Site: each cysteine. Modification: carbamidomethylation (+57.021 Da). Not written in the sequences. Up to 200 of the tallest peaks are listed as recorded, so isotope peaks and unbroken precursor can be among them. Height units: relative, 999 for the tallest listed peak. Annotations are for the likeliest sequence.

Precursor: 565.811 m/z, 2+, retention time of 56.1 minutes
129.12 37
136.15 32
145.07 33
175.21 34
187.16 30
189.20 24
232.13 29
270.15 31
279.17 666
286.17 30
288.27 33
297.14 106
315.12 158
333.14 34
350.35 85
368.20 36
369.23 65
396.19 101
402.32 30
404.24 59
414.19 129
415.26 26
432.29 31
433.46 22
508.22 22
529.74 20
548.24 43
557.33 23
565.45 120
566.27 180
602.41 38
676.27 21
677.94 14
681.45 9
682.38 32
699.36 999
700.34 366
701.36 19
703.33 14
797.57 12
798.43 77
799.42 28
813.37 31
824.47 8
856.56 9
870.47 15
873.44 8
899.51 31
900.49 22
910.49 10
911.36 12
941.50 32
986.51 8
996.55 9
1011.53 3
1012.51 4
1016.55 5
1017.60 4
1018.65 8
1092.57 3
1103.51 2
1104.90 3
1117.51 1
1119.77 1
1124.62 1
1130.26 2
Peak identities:
mz,ion
175.21,y1
402.32,y3
602.41,y5
699.36,y6
350.35,y6 2+
798.43,y7
899.51,y8
145.07,b2
232.13,b3
333.14,b4
432.29,b5
682.38,y6-NH3
315.12,b4-H2O
414.19,b5-H2O
404.24,a5
415.26,b5-H2O 13C
700.34,y6 13C
799.42,y7 13C
900.49,y8 13C
Sequences that fit:
1. SGSTVPSILNR | secure
Mods: none; Bonds covered: 7 of 10; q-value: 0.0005

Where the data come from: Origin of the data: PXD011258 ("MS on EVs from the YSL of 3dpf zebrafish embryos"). The sample derives from Danio rerio. The sample: material: extracellular vesicles. The digestion used trypsin. Recorded with HCD fragmentation (instrument: LTQ Orbitrap). Fragment tolerance: 0.5 m/z.